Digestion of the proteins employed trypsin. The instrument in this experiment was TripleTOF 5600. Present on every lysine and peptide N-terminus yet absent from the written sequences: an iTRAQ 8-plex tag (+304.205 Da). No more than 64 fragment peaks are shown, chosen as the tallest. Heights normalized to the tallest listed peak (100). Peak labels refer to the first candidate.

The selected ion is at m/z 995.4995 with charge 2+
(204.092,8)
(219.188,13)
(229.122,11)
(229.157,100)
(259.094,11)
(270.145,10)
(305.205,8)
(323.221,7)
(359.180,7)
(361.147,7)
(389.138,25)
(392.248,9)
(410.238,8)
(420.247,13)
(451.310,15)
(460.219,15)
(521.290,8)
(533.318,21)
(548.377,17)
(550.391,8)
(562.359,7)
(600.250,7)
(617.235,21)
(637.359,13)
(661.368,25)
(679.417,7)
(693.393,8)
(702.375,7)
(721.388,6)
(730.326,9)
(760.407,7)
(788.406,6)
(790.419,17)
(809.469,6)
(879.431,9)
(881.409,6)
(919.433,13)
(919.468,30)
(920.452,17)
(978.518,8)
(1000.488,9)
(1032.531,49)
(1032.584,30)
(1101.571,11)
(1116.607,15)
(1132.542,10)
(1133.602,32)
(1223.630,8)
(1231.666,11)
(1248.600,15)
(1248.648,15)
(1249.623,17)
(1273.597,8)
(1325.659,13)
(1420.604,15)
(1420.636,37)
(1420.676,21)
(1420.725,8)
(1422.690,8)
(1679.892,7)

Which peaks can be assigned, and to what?
229.157 (y2); 392.248 (a1); 420.247 (b1); 533.318 (b2); 790.419 (b4); 919.468 (b5); 1133.602 (b7); 1248.648 (b8); 1420.676 (b10)

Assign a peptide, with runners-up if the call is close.
DLQEEITDGDVEIPL
ID confidence: 99%